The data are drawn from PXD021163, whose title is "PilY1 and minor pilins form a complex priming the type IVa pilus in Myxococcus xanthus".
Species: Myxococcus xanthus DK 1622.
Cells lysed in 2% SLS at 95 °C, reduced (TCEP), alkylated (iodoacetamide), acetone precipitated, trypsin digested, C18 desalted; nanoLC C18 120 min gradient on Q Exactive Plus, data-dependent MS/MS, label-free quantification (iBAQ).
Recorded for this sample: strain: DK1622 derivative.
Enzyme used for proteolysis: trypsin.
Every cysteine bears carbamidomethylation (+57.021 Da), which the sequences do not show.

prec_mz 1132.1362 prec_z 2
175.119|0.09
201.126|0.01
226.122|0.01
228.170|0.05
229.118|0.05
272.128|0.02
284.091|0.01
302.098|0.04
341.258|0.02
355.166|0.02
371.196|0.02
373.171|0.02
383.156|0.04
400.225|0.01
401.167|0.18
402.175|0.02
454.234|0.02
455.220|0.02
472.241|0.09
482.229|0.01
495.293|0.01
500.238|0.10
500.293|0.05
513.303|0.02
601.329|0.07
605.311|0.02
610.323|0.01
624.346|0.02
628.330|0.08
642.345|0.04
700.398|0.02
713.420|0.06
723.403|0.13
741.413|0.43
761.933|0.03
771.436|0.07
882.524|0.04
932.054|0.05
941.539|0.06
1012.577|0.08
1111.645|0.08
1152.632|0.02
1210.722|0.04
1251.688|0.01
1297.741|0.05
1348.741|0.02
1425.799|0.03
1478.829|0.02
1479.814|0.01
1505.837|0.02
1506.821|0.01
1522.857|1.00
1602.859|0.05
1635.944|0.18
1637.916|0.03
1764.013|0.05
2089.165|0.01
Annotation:
ion	m/z
y1 +R	175.119
y5	601.329
y6 +V	700.398
y7 +A	771.436
y9 +GI	941.539
y10 +A	1012.577
y11 +V	1111.645
y12 +V	1210.722
y13 +S	1297.741
y14 +Q	1425.799
y15 +P	1522.857
y15++	761.933
y16 +L	1635.944
y17++ +K	882.524
y18++ +V	932.054
b2 +VE	229.118
b4 +GD	401.167
b5 +V	500.238
b6 +K	628.330
b7 +L	741.413
b11	1152.632
b12 +V	1251.688
b21	2089.165
y15-NH3	1505.837
b4-H2O	383.156
b5-H2O	482.229
b6-H2O	610.323
b7-H2O	723.403
a2	201.126
a4	373.171
a5	472.241
a7	713.420
int VK	228.170
int EGD	302.098
Sequences that fit: {"VEGDVKLPQSVVAGIAVTPLDR": 0.99}
Mods: none
Error: -0.2 ppm
Precursor neutral mass: 2262.258 Da
Order not fixed by the main ion series: V1-E2, G3-D4, G14-I15, T18-D21